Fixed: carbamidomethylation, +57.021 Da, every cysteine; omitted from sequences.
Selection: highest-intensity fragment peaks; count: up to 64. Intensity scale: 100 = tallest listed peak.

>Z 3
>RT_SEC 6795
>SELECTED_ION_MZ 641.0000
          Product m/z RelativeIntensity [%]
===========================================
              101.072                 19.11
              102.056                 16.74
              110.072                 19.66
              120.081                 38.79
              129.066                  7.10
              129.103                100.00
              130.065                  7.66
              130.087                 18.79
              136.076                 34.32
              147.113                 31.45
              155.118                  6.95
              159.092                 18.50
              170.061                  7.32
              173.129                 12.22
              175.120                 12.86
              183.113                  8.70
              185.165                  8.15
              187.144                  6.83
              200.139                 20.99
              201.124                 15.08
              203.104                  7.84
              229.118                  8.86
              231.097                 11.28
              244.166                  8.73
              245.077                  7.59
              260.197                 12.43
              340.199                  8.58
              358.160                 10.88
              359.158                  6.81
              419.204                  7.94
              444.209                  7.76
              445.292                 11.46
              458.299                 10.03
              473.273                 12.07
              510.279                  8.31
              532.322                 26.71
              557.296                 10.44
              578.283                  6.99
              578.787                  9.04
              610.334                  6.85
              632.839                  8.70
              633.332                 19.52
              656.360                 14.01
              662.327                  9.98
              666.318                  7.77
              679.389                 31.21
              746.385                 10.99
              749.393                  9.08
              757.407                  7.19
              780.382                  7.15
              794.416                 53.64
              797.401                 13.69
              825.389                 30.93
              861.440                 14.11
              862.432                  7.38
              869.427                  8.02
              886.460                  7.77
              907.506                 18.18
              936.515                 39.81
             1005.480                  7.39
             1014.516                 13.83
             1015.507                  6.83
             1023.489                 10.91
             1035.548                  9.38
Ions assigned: y(1) +K 147.113; y(4) +AAR 445.292; y(5) +S 532.322; y(6) +F 679.389; y(6)^2 340.199; y(7) +D 794.416; y(8) +I 907.506; y(9) +Q 1035.548; y(11)^2 +TE 633.332; y(15)^2 861.440; b(2) +AK 200.139; b(4) +ED 444.209; b(5) +I 557.296; b(6) +V 656.360; b(7) +T 757.407; b(8) +E 886.460; b(9) +Q 1014.516; y(1)-H2O 129.103; y(1)-NH3 130.087; b(2)-NH3 183.113; b(8)-NH3 869.427; int. EDI 358.160; int. TEQ 359.158; immonium Q 101.072; immonium E 102.056; immonium F 120.081
Rank 1: AKEDIVTEQIDFSAARK
Confidence: fairly high
Modified residues: none
Mass error: -8.9 ppm
Cleavages seen: 12 of 16

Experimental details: Sample organism: Homo sapiens. Sample details: material: cells; extract: HLA class I bound peptides (immunoprecipitation); fraction: SCX fraction 2. The data were collected using HCD fragmentation.